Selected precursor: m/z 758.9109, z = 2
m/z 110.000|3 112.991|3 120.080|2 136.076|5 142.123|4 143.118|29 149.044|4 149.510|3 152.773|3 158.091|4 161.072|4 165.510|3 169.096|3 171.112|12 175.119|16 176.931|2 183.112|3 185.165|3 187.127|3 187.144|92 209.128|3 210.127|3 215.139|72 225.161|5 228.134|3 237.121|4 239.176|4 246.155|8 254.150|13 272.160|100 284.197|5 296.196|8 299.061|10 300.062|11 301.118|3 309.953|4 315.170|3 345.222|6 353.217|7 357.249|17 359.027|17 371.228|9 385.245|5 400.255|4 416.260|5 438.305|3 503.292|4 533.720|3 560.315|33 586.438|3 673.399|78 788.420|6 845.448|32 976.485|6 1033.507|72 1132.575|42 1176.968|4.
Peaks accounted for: internal-LG-CO at 143.118; y_1-NH3 at 158.091; internal-LG at 171.112; y_1 at 175.119; a_2 at 187.144; b_2 at 215.139; y_2 at 246.155; b_3-H2O at 254.150; b_3 at 272.160; internal-LGI at 284.197; y_3 at 345.222; a_4 at 357.249; b_4 at 385.245; y_4 at 416.260; y_5 at 503.292; y_6 at 560.315; y_7 at 673.399; y_8 at 788.420; y_9 at 845.448; y_10 at 976.485; y_11 at 1033.507; y_12 at 1132.575
Putative peptide: TLGIVGMGDIGSAVAR [99%]
Mods: none
Calculated monoisotopic mass: 1515.8079 Da
Share of listed intensity explained: 81%
Bond coverage: 14 of 15
Protein: Acetohydroxy acid isomeroreductase, catalytic domain protein (BG04_399, A0A0B6AHM7)
Position in protein: 144-159
Organism: Priestia megaterium

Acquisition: Sample source (organism): Priestia megaterium NBRC 15308 = ATCC 14581. Proteomic analysis of Priestia megaterium cells on a Q Exactive mass spectrometer. Sample details: strain: NBRC 15308 (ATCC 14581). Enzyme: trypsin. The data come from Q Exactive.